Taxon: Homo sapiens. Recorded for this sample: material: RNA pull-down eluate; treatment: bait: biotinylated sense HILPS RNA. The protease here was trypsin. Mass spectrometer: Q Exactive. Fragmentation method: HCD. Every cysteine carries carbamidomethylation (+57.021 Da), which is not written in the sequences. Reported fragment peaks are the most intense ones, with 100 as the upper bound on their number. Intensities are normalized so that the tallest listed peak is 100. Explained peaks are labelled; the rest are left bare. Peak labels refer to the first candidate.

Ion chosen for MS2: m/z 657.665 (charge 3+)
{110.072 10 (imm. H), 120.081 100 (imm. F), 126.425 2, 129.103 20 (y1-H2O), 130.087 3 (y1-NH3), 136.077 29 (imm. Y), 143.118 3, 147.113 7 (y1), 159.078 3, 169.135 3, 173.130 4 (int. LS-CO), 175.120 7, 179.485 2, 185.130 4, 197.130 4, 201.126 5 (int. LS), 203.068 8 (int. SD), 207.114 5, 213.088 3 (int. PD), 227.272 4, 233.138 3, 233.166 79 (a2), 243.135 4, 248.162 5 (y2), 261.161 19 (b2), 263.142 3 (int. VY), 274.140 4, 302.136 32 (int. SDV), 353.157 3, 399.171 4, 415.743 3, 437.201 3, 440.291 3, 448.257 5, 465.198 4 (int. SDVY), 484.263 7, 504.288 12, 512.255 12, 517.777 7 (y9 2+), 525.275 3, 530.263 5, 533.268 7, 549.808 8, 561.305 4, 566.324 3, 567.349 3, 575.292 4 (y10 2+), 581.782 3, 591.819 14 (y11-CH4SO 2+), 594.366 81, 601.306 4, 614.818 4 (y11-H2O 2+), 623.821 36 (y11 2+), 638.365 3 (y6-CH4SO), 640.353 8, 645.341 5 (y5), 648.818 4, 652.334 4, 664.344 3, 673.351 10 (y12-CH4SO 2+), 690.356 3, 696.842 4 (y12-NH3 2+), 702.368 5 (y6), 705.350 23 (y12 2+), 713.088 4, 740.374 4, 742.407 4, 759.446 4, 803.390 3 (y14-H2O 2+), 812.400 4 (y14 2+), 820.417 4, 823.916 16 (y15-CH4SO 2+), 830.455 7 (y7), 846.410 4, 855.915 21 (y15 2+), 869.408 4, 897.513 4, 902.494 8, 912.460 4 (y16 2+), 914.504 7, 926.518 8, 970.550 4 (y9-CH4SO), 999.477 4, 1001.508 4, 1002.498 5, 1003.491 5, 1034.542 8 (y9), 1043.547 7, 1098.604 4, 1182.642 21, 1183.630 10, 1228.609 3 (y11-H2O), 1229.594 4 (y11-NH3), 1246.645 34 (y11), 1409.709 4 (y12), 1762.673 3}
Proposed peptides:
1. FLSDVYPDGFKGHM[Oxidation]LTK 99%
Mods: oxidation on M14; Elemental formula: C91H135N21O26S; Calculated mass: 1969.9608 Da; Explained intensity: 61%; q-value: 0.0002; Observed mass: 1969.973 Da